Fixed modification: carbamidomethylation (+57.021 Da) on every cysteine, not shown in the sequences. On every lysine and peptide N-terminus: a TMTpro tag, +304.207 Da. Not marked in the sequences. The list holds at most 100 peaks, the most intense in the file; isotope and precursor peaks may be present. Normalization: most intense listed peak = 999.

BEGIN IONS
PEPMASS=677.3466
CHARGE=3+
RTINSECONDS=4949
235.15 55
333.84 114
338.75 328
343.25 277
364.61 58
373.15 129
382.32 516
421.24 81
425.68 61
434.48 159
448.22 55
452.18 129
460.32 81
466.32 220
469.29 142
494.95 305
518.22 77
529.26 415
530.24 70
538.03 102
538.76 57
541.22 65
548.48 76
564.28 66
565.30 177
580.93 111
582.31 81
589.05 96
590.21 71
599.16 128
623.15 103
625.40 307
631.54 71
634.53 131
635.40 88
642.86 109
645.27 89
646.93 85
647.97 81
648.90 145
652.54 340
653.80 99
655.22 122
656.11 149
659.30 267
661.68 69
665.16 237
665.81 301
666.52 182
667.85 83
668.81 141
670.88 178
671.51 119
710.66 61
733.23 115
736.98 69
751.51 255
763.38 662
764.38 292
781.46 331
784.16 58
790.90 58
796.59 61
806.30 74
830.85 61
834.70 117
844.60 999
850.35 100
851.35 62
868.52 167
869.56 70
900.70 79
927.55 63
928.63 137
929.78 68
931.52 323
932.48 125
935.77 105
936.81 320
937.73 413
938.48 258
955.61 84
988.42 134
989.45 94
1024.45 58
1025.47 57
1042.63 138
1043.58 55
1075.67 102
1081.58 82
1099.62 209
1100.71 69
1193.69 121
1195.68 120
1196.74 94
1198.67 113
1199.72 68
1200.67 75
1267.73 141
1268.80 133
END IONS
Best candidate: FLSESSSGPAPHGEPAR
Match confidence: 99%
Not ruled out: none in contention
Modifications: only the fixed ones
Precursor mass error: -0.5 ppm
Bond coverage: 13 of 16
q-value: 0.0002
Annotation: 343.25 (y3); 529.26 (y5); 666.52 (y6); 333.84 (y6^2+); 763.38 (y7); 931.52 (y9); 466.32 (y9^2+); 494.95 (y10^2+); 1075.67 (y11); 538.76 (y11^2+); 625.40 (y13^2+); 733.23 (y15^2+); 652.54 (b3); 781.46 (b4); 868.52 (b5); 955.61 (b6); 1042.63 (b7); 1099.62 (b8); 599.16 (b9^2+); 1267.73 (b10); 634.53 (b10^2+); 751.51 (b12^2+); 844.60 (b14^2+); 928.63 (b16^2+); 1081.58 (b8-18); 927.55 (a6); 671.51 (precursor-18^3+); 530.24 (y5 iso1); 764.38 (y7 iso1); 869.56 (b5 iso1); 932.48 (y9 iso1); 1043.58 (b7 iso1); 1100.71 (b8 iso1); 1268.80 (b10 iso1)

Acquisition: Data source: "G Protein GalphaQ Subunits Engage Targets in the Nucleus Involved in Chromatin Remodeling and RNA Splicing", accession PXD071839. The sample was taken from Homo sapiens. Conditions of this sample: strain: HEK293A; material: cells; extract: streptavidin pulldown of biotinylated proteins; multiplexed conditions: Galphaq(Q209L)-TurboID, Galphaq(wild type)-TurboID, TurboID-CaaX control. Protein digestion was performed with trypsin. Instrument: Orbitrap Fusion; fragmentation: CID. The fragment scans are low resolution (about ±0.5 m/z).